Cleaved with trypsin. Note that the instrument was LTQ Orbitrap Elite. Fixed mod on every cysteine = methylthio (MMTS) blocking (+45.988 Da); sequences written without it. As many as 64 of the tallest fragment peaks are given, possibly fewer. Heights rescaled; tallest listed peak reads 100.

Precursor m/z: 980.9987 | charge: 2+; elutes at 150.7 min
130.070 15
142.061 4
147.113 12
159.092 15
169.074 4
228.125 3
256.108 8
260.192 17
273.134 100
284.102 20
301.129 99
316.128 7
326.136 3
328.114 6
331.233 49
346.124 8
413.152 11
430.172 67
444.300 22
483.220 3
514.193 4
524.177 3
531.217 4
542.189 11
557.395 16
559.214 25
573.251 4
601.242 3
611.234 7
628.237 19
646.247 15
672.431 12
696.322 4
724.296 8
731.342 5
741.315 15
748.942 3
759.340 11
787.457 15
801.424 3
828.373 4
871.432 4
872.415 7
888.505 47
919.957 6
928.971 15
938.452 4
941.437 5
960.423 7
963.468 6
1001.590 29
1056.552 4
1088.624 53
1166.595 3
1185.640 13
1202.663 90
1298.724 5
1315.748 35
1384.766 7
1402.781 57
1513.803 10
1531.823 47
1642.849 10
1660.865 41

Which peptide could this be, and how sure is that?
{"NWEESLNSLTDDLIALK": 0.99}

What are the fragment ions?
a2 = 273.134, b2 = 301.129, y11 = 1202.663, b3 = 430.172, y13 = 1402.781, y10 = 1088.624, y3 = 331.233, y14 = 1531.823, y8 = 888.505, y15 = 1660.865, y12 = 1315.748, y9 = 1001.590, b4 = 559.214, b2-NH3 = 284.102, b5-H2O = 628.237, immonium W = 159.092, y7 = 787.457, b6-H2O = 741.315, b5 = 646.247, y11-NH3 = 1185.640, y6 = 672.431, y1 = 147.113, b4-NH3 = 542.189, y14-H2O = 1513.803, y15-H2O = 1642.849, internal EES = 346.124, y13-H2O = 1384.766, internal WE = 316.128, internal EES-H2O = 328.114, y12-NH3 = 1298.724, a4 = 531.217

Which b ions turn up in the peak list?
b2, b3, b4 and b5.

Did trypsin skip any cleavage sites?
No missed sites.

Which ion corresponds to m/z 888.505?
m/z 888.505 is labelled y8, which refers to the last 8 residues (TDDLIALK), charge 1+.